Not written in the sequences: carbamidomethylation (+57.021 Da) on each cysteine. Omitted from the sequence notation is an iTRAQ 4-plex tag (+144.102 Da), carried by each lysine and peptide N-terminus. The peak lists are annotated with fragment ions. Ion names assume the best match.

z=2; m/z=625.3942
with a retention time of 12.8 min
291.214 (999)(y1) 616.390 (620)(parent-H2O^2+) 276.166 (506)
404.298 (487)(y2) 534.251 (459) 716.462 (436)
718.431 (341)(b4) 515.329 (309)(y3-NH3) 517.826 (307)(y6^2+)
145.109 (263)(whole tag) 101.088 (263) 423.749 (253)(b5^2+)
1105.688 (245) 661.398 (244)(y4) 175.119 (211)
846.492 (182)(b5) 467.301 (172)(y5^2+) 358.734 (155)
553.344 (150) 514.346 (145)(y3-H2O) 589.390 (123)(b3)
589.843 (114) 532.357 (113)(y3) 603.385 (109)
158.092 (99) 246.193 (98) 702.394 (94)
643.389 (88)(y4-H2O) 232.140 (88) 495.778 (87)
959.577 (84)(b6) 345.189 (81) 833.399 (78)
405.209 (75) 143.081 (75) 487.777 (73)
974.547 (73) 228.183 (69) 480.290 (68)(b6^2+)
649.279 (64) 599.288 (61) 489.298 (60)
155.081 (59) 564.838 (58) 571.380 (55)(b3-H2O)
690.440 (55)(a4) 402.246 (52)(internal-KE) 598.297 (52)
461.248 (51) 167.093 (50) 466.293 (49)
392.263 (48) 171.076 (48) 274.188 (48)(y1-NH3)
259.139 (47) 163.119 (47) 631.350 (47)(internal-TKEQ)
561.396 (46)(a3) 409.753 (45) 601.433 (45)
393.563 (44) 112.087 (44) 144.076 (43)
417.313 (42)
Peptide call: ATKEQLK, 99%
Modifications: only the fixed ones
Monoisotopic mass: 1248.7767 Da
Error: -2.3 ppm
Intensity explained: 53%
Cleavages seen: 6 of 6
Protein match: Albumin (ALB, P02768)
Organism: Homo sapiens
Observed mass: 1248.774 Da

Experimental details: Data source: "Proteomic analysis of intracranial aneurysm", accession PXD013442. Sampled organism(s): Homo sapiens. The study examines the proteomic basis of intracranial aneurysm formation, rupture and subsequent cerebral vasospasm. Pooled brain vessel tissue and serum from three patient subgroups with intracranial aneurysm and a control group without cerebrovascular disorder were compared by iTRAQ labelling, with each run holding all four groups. Experimental condition: material: brain vessel tissue; groups in itraq mix: control and three intracranial aneurysm subgroups (pooled). The peptides come from proteins digested with trypsin. MS instrument: LTQ Orbitrap | fragmentation: HCD.